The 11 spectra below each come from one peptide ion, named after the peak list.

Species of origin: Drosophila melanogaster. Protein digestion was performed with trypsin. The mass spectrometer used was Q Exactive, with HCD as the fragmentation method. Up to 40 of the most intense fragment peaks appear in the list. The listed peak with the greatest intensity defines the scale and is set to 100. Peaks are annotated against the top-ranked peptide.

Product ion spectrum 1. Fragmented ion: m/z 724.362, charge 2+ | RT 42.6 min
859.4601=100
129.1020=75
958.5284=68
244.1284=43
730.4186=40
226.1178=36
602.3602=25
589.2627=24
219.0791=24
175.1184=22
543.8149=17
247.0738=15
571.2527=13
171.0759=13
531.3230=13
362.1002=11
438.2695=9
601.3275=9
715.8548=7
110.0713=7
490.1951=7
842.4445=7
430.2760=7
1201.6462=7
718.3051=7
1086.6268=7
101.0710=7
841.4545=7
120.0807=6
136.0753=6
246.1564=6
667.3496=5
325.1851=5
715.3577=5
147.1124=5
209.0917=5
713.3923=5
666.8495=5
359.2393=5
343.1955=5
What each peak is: imm(Q) (101.0710), y1 (175.1184), a2 (219.0791), internal DK (244.1284), y2 (246.1564), b2 (247.0738), internal DKV (343.1955), y3 (359.2393), b3 (362.1002), y4 (430.2760), b4 (490.1951), y5 (531.3230), y10 2+ (543.8149), b5-H2O (571.2527), b5 (589.2627), y11 2+ (601.3275), y6 (602.3602), y12 2+ (666.8495), y12 2+ isotope (667.3496), y7-NH3 (713.3923), precursor-H2O 2+ (715.3577), precursor-NH3 2+ (715.8548), b6 (718.3051), y7 (730.4186), y8-H2O (841.4545), y8 (859.4601), y9 (958.5284), y10 (1086.6268), y11 (1201.6462)
Candidates:
1. DMDKVEQATALAR, probability 99%

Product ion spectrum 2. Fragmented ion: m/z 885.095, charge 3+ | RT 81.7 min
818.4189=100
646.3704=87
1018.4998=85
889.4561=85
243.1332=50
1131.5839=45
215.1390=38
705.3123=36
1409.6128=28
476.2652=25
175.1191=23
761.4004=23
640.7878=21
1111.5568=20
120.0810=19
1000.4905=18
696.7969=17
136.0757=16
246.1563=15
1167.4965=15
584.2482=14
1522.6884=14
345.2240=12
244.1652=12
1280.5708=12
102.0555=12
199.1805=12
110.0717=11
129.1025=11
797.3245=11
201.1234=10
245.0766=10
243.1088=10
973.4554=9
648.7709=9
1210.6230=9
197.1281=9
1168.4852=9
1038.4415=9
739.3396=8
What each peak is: imm(E) (102.0555), imm(H) (110.0717), y1 (175.1191), a2 (215.1390), internal NQ (243.1088), b2 (243.1332), internal DE (245.0766), y2 (246.1563), y3 (345.2240), y4 (476.2652), b11 2+ (640.7878), y6 (646.3704), b12-NH3 2+ (696.7969), b12 2+ (705.3123), y7 (761.4004), y8 (818.4189), y9 (889.4561), y10-H2O (1000.4905), y10 (1018.4998), y11 (1131.5839), b11 (1280.5708), b12 (1409.6128), b13 (1522.6884)
Candidates:
1. IENQQGMHNLDEIIEAGDGIMVAR, probability 95%

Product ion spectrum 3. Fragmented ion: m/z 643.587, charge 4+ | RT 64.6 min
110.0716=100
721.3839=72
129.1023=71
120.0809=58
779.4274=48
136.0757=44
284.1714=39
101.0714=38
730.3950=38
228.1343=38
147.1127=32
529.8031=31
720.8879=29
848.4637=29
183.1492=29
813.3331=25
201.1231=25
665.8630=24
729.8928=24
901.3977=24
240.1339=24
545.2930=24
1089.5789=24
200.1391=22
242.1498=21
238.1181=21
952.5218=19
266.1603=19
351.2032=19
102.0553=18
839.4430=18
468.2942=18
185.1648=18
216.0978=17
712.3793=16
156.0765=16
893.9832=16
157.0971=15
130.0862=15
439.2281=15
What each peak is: imm(Q) (101.0714), a1 (102.0553), imm(H) (110.0716), y1-H2O (129.1023), y1-NH3 (130.0862), y1 (147.1127), internal VQ-CO (200.1391), internal SQ (216.0978), internal VQ (228.1343), b2-H2O (240.1339), internal QL (242.1498), y2-H2O (266.1603), y2 (284.1714), b4-H2O (439.2281), y4 (468.2942), y9 2+ (545.2930), y11 2+ (665.8630), y12-H2O 2+ (720.8879), y12-NH3 2+ (721.3839), y12 2+ (729.8928), y12 2+ isotope (730.3950), y13 2+ (779.4274), y7 (839.4430), b8 (901.3977), y8 (952.5218), y9 (1089.5789)
Candidates:
1. EKQANSQDLVQLQHLQQDLAHK, probability 90%

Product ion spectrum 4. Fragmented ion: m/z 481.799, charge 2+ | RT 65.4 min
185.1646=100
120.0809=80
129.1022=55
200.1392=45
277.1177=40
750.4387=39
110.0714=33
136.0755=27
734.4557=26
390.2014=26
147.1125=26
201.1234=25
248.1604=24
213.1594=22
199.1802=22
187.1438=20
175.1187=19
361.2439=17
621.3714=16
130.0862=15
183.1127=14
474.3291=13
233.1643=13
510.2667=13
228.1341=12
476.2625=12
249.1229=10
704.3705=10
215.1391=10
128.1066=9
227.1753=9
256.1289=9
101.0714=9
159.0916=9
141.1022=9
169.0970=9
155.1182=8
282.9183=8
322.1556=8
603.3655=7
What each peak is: imm(F) (120.0809), y1-H2O (129.1022), y1-NH3 (130.0862), y1 (147.1125), a2 (185.1646), b2 (213.1594), y2 (248.1604), y3 (361.2439), internal FEI (390.2014), y4 (474.3291), y5 (603.3655), y6 (750.4387)
Candidates:
1. LVFEILTK, probability 99%

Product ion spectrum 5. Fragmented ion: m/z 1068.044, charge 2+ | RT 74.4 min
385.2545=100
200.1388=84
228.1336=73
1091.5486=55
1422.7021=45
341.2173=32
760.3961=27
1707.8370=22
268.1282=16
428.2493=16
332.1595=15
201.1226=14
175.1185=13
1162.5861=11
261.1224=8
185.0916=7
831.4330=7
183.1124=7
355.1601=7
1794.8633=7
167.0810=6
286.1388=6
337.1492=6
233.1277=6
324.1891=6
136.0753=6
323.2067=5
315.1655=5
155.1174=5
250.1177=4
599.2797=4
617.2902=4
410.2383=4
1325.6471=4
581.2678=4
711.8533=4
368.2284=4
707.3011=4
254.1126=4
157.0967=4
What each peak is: imm(Y) (136.0753), internal SP-CO (157.0967), internal SP-H2O (167.0810), y1 (175.1185), internal LS-H2O (183.1124), internal SP (185.0916), a2 (200.1388), internal LS (201.1226), b2 (228.1336), internal PY-CO (233.1277), internal PY (261.1224), internal PST-H2O (268.1282), internal PST (286.1388), b3-H2O (323.2067), b3-NH3 (324.1891), internal PYA (332.1595), b3 (341.2173), y3-NH3 (368.2284), y3 (385.2545), b4-H2O (410.2383), b4 (428.2493), internal PSTPYA (617.2902), internal PYAPYD (707.3011), y12 2+ (711.8533), y6 (760.3961), y7 (831.4330), y9 (1091.5486), y10 (1162.5861), y11 (1325.6471), y12 (1422.7021), y15 (1707.8370), y16 (1794.8633)
Candidates:
1. NILSPSTPYAPYAPYDPLR, probability 99%

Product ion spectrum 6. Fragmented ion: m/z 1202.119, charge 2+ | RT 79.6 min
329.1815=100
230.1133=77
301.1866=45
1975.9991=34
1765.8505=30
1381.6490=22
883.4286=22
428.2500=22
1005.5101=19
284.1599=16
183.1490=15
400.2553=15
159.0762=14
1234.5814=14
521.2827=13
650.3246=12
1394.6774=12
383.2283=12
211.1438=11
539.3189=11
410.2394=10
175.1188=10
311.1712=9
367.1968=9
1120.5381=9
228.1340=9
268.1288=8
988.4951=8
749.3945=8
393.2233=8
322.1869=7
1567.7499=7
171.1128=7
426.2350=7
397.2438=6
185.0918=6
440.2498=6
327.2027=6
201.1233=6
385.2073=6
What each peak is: b2 (159.0762), internal AV (171.1128), y1 (175.1188), internal PL-CO (183.1490), internal PL (211.1438), internal QV (228.1340), b3 (230.1133), a4 (301.1866), b4-H2O (311.1712), y2 (322.1869), internal GAVV (327.2027), b4 (329.1815), internal PTSV (385.2073), y3 (393.2233), a5 (400.2553), b5-H2O (410.2394), b5 (428.2500), y4 (521.2827), y5 (650.3246), y6 (749.3945), y15 2+ (883.4286), y17 2+ (988.4951), y8 (1005.5101), y9 (1120.5381), y10 (1234.5814), y11 (1381.6490), y13 (1567.7499), y15 (1765.8505), y17 (1975.9991)
Candidates:
1. TGAVVPLPTSVFNDQQVEQAFR, probability 99%

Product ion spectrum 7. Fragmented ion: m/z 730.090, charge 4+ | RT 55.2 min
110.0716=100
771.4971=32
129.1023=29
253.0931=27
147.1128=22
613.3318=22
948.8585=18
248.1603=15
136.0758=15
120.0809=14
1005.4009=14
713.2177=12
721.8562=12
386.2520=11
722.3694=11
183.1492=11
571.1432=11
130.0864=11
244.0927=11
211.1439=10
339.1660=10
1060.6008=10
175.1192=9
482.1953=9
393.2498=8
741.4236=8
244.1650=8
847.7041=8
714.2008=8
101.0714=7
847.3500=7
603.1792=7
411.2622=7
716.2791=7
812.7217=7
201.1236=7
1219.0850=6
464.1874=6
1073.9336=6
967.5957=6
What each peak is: imm(Q) (101.0714), imm(H) (110.0716), y1-H2O (129.1023), y1-NH3 (130.0864), y1 (147.1128), internal PL-CO (183.1492), internal VT (201.1236), internal PL (211.1439), internal DQ (244.0927), y2 (248.1603), b2 (253.0931), y7 2+ (386.2520), internal PLVT (411.2622), b4-H2O (464.1874), b4 (482.1953), y7 (771.4971), y21 3+ (812.7217), b16 2+ (948.8585), b17 2+ (1005.4009), b18 2+ (1073.9336)
Candidates:
1. HDQTPQDDDEDREEGELHPLVTITK, probability 90%

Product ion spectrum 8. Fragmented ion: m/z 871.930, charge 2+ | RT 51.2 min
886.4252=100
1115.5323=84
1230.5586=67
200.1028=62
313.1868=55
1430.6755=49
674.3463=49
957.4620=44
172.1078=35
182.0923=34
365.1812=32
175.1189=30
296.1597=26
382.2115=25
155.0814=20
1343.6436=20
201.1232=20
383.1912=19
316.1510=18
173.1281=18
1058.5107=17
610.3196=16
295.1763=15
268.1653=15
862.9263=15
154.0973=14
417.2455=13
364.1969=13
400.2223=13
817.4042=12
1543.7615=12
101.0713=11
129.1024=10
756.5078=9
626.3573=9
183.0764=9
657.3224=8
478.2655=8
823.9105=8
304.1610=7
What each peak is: a1 (101.0713), a2 (172.1078), internal IS-CO (173.1281), y1 (175.1189), b2-H2O (182.0923), b2-NH3 (183.0764), b2 (200.1028), internal IS (201.1232), b3-H2O (295.1763), b3-NH3 (296.1597), y2 (304.1610), b3 (313.1868), internal SLD (316.1510), b4-H2O (382.2115), b4-NH3 (383.1912), b4 (400.2223), y3 (417.2455), b6-H2O (610.3196), y5-NH3 (657.3224), y5 (674.3463), precursor-H2O 2+ (862.9263), y7 (886.4252), y8 (957.4620), y9 (1058.5107), y10 (1115.5323), y11 (1230.5586), y12 (1343.6436), y13 (1430.6755), y14 (1543.7615)
Candidates:
1. QAISLDGTAPDQELER, probability 99%

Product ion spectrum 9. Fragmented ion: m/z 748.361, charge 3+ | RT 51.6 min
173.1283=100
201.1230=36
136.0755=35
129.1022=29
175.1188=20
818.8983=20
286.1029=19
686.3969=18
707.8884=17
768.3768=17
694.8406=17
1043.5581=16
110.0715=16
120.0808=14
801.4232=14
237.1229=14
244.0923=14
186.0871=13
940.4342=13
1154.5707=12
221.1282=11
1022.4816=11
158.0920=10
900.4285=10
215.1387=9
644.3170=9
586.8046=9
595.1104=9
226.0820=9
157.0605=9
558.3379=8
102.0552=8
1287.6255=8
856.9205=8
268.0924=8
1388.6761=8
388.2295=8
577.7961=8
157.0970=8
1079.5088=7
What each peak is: imm(E) (102.0552), imm(F) (120.0808), imm(Y) (136.0755), y1-NH3 (158.0920), a2 (173.1283), y1 (175.1188), internal QG (186.0871), b2 (201.1230), internal EN-H2O (226.0820), internal EN (244.0923), y3 (388.2295), y5 (558.3379), y11-H2O 2+ (577.7961), y11 2+ (586.8046), y12 2+ (644.3170), y6 (686.3969), y13 2+ (694.8406), y14 2+ (768.3768), y7 (801.4232), y15 2+ (818.8983), y16 2+ (900.4285), y10 (1043.5581), y12 (1287.6255), y13 (1388.6761)
Candidates:
1. SLENYTFTDEGGKDQGINVR, probability 90%

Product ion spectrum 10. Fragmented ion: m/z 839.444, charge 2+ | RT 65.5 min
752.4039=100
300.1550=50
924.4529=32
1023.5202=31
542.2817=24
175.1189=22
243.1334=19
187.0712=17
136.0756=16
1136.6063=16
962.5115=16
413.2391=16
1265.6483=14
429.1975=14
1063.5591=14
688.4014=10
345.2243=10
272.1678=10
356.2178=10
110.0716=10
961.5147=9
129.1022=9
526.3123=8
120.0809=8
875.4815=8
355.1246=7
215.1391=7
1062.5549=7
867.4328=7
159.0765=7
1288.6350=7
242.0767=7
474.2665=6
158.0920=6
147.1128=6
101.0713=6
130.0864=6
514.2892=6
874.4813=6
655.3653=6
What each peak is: imm(H) (110.0716), y1-NH3 (158.0920), a2 (159.0765), y1 (175.1189), b2 (187.0712), internal TL (215.1391), internal LE (243.1334), b3 (300.1550), internal ILE (356.2178), b4 (413.2391), a5 (514.2892), y4 (526.3123), b5 (542.2817), b6 (655.3653), y6 (752.4039), y7 (867.4328), y8 (924.4529), y10 (1136.6063), y11 (1265.6483)
Candidates:
1. DAILEIVGDPETLHR, probability 99%

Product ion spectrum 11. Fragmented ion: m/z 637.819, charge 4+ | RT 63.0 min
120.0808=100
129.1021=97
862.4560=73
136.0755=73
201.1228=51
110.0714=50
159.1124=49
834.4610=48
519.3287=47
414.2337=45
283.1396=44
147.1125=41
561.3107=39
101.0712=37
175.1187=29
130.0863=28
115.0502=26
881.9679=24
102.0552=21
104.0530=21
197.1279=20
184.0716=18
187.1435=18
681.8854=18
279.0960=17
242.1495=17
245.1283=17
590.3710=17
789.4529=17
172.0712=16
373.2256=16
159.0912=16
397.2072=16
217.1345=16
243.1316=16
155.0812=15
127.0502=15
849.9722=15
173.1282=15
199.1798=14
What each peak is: imm(Q) (101.0712), imm(M) (104.0530), b2 (115.0502), imm(F) (120.0808), y1-H2O (129.1021), y1-NH3 (130.0863), y1 (147.1125), b3 (172.0712), internal PFK (373.2256), y4 (519.3287), y5 (590.3710), y15-CH4SO 2+ (849.9722), y15 2+ (881.9679)
Candidates:
1. GGGGGGSQDLPM[+15.9949]RPVDFSNLAPFKK, probability 90%